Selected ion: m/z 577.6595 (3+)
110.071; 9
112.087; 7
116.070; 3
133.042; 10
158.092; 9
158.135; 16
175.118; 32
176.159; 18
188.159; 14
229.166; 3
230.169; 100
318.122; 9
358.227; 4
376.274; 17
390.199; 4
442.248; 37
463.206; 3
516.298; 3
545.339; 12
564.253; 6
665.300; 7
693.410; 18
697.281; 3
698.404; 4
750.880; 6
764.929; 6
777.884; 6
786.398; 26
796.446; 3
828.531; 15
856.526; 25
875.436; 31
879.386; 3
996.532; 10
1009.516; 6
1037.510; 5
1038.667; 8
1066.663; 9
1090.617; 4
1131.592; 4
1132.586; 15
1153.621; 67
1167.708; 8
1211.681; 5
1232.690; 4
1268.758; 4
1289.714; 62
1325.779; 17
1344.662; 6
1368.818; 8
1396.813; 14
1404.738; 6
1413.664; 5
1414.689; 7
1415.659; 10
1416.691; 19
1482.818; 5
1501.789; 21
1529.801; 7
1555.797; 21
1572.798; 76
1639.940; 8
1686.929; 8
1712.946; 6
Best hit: (tmt)-PDGK(tmt)PLTTGAC(cam)R
Confidence: 0.99
Competing matches: n/a
Elemental formula: C68[13C]8H129N19[15N]2O22S
Mass error: +0.9 ppm
Matched intensity: 47%
Cleavages seen: 10 of 11
Protein: Laminin subunit beta-1 (NEMVEDRAFT_v1g187372, A7S9X8)
Protein's organism: Nematostella vectensis
Observed mass: 1729.957 Da
Interpreted peaks: intact tag (230.17) | y10 (1289.71) | b2 (442.25) | y1 (175.12) | y8 (875.44) | b4 (856.53) | b9 (1325.78) | a4 (828.53) | b10 (1396.81) | immonium C(cam) (133.04) | b6 (1066.66) | y2-NH3 (318.12) | y1-NH3 (158.09) | b7 (1167.71) | a10 (1368.82) | a6 (1038.67) | immonium R-NH3 (112.09) | y6 (665.30) | y11 (1404.74) | y5 (564.25) | y9 (1232.69) | b8 (1268.76) | y4 (463.21)

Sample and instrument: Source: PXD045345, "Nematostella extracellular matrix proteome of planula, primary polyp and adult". This sample is of Nematostella vectensis origin. Experimental condition: material: decellularized mesoglea (extracellular matrix). Digestion: trypsin. Which instrument? Q Exactive.